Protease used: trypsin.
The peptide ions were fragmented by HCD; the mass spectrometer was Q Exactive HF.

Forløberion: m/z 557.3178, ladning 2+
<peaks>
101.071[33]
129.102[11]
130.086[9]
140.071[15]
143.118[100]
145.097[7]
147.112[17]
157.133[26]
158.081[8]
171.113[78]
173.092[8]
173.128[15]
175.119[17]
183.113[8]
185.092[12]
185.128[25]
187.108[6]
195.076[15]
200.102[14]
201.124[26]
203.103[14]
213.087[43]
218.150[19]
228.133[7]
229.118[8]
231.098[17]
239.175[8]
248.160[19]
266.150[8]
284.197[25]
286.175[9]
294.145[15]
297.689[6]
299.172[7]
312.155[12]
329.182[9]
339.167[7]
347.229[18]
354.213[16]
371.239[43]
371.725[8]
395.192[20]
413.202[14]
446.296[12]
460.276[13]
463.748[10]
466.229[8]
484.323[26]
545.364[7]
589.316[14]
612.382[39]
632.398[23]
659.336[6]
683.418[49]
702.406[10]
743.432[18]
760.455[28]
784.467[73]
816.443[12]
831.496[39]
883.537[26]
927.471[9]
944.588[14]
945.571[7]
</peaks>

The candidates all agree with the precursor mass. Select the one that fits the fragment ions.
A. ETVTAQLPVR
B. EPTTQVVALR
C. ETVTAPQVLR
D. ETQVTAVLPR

Selected: A, ETVTAQLPVR.

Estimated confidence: firm, 99%
Matched peaks: 784.467 = y7, 683.418 = y6, 213.087 = b2-H2O, 371.239 = y3, 612.382 = y5, 101.071 = immonium Q, 484.323 = y4, 883.537 = y8, 175.119 = y1, 231.098 = b2, 354.213 = y3-NH3, 203.103 = a2, 413.202 = b4-H2O, 312.155 = b3-H2O
Further peaks fit a co-eluting peptide: VALAQSVVVTK (2+, m/z 557.85): 147.112 = y1, 171.113 = b2, 248.160 = y2, 284.197 = b3, 347.229 = y3, 446.296 = y4, 545.364 = y5, 632.398 = y6, 760.455 = y7, 831.496 = y8